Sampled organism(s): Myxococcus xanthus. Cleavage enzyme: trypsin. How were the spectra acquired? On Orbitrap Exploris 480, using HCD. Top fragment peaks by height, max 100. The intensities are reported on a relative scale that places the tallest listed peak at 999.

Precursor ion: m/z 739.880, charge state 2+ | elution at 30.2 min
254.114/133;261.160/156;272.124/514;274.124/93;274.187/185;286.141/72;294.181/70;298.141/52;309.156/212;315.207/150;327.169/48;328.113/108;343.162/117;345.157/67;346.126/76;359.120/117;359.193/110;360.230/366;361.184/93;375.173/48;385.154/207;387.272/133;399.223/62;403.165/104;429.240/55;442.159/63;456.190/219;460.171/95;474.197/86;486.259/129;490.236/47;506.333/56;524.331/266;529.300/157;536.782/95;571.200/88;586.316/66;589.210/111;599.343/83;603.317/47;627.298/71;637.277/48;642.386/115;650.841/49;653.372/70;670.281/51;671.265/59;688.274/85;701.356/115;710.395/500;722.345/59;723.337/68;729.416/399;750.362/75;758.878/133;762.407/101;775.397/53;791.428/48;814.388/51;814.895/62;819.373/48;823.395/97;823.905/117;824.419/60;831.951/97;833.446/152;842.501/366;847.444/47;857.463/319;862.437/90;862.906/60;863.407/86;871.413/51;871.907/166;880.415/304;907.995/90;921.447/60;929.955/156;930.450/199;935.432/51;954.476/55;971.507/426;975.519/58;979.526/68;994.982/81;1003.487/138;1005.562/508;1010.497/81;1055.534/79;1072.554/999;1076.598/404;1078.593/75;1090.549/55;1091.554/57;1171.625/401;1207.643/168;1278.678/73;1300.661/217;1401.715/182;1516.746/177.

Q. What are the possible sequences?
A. EAAMAYLSLGLDPK
Match confidence: 0.99

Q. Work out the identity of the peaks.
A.
mz,ion
359.193,y_3 +DPK
529.300,y_5 +GL
642.386,y_6 +L
729.416,y_7 +S
842.501,y_8 +L
1005.562,y_9 +Y
1076.598,y_10 +A
1207.643,y_11 +M
1278.678,y_12 +A
272.124,b_3 +EAA
403.165,b_4 +M
474.197,b_5 +A
254.114,b_3-H2O
385.154,b_4-H2O
456.190,b_5-H2O
819.373,b_8-H2O
375.173,a_4
274.124,internal AAM
286.141,internal GLD
345.157,internal AAMA
399.223,internal LGLD
Looks chimeric with: VLFVNEDTEVTNFGEHLVR, charge 3, m/z 740.04; its peaks: y_2 274.187, b_3 360.230, y_3 387.272, y_4 524.331, y_5 653.372, y_6 710.395, y_7 857.463, y_8 971.507, y_9 1072.554, y_10 1171.625, y_11 1300.661, y_12 1401.715, y_13 1516.746